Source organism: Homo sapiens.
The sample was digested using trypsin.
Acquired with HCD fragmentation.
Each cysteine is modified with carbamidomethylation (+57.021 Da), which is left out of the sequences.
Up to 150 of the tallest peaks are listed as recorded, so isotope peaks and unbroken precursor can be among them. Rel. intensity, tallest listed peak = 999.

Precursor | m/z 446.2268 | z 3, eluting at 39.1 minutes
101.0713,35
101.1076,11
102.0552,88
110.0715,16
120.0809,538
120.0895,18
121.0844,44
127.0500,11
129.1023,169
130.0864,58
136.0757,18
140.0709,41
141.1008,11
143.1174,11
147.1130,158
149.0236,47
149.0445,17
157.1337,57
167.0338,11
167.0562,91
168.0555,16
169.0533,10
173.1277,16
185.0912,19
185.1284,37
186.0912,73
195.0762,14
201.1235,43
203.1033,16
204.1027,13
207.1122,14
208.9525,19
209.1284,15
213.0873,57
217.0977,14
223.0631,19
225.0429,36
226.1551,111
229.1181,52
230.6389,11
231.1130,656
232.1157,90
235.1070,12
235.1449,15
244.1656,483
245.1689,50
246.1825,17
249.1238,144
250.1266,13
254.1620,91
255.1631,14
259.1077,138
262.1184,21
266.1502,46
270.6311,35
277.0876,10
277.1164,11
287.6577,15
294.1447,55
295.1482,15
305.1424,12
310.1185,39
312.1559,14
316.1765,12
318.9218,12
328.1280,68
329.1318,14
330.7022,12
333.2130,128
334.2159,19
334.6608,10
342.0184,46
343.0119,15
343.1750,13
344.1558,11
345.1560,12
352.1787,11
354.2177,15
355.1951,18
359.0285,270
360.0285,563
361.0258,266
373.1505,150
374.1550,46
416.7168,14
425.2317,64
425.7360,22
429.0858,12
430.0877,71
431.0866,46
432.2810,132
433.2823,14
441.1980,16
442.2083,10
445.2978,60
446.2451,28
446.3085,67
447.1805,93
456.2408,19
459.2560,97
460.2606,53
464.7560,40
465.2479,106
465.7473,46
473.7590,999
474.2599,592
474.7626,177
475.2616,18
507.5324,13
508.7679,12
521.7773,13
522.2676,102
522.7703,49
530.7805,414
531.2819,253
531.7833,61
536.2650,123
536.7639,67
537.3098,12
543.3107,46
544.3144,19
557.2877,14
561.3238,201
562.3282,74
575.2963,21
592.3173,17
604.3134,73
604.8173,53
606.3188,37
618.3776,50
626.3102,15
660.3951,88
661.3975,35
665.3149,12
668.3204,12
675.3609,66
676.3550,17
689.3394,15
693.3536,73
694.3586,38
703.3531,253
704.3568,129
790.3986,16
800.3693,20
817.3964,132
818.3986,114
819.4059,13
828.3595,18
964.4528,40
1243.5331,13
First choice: EFNPRSFSQPK
Chance of being right: 99%
PTMs: none
Elemental formula: C60H89N17O18
Monoisotopic mass: 1335.6571 Da
Mass error: +1.1 ppm
Bond coverage: 9 of 10
Protein match: Ataxin-2 (ATXN2, Q99700)
Position in protein: 920-930
Protein's organism: Homo sapiens
Residues whose order the peaks leave open: S8-Q9
Peaks accounted for: y8²⁺ 473.7590; y8²⁺ iso1 474.2599; F immonium 120.0809; y2 244.1656; y9²⁺ 530.7805; int. PRSFSQ 703.3531; y9²⁺ iso1 531.2819; y8²⁺ iso2 474.7626; y1-H2O 129.1023; y1 147.1130; b3-H2O 373.1505; a2 249.1238; b2-H2O 259.1077; int. PRSFSQ iso1 704.3568; y2-H2O 226.1551; y8-NH3²⁺ 465.2479; y9-NH3²⁺ 522.2676; y4 459.2560; int. PR 254.1620; a1 102.0552; y10²⁺ 604.3134; y6 693.3536; y7²⁺ 425.2317; y9²⁺ iso2 531.7833; y1-NH3 130.0864; y10²⁺ iso1 604.8173; y4 iso1 460.2606; y2 iso1 245.1689; y9-NH3²⁺ iso1 522.7703; b3-H2O iso1 374.1550; y8-NH3²⁺ iso1 465.7473; F immonium iso1 121.0844; y8-H2O²⁺ 464.7560; y6 iso1 694.3586; y5 606.3188; Q immonium 101.0713; y7²⁺ iso1 425.7360; int. PRSFS 575.2963; int. FN 262.1184; y3-NH3 355.1951; y8²⁺ iso3 475.2616; b5-H2O 626.3102; int. SF-H2O 217.0977; int. PR iso1 255.1631; int. SF-CO 207.1122; y7-NH3²⁺ 416.7168; a2 iso1 250.1266; y9-H2O²⁺ 521.7773; y8³⁺ 316.1765; int. SF 235.1070; K immonium 101.1076; b2 277.1164